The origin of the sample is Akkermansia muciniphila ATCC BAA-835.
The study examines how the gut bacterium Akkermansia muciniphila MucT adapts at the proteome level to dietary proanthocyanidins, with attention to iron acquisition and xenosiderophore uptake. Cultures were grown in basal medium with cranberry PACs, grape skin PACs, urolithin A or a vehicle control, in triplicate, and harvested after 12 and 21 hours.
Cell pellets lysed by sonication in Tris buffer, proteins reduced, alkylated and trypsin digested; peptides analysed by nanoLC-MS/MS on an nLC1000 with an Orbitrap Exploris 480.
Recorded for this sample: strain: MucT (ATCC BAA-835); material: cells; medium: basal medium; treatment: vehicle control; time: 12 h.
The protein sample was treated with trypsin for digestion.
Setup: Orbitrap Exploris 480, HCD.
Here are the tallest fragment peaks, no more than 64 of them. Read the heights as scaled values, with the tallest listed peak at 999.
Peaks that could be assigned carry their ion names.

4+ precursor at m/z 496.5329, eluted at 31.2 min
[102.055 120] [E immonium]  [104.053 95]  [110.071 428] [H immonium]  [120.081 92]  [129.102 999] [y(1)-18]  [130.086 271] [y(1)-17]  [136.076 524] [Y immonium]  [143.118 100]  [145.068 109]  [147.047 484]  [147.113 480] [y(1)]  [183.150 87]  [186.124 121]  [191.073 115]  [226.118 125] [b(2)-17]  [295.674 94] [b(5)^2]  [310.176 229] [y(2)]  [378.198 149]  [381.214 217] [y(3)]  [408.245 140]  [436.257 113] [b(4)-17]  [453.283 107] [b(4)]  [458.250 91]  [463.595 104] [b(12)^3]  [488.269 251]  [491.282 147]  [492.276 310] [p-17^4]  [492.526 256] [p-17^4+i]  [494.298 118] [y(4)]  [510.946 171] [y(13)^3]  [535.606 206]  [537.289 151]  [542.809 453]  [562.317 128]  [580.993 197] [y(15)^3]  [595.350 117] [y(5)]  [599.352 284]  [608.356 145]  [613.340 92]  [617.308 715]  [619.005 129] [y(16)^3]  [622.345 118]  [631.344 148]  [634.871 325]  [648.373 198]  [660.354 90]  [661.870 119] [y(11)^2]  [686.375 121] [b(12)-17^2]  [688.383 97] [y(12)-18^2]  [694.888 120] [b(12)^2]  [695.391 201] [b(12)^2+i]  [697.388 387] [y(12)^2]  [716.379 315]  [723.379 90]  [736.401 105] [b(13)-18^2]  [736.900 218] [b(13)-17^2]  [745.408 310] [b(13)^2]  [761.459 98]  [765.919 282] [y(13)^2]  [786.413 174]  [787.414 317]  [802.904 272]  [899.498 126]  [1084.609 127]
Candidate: KNPLHALRELTDTLAYK (99%)
Mods: none; Molecular formula: C89H147N25O26; Mass error: +3.8 ppm; Cleavages seen: 10 of 16; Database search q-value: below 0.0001; Source protein: Fucosyltransferase C-terminal domain-containing protein (Amuc_0762, B2UQ63); Position in protein: 314-330; Taxon: Akkermansia muciniphila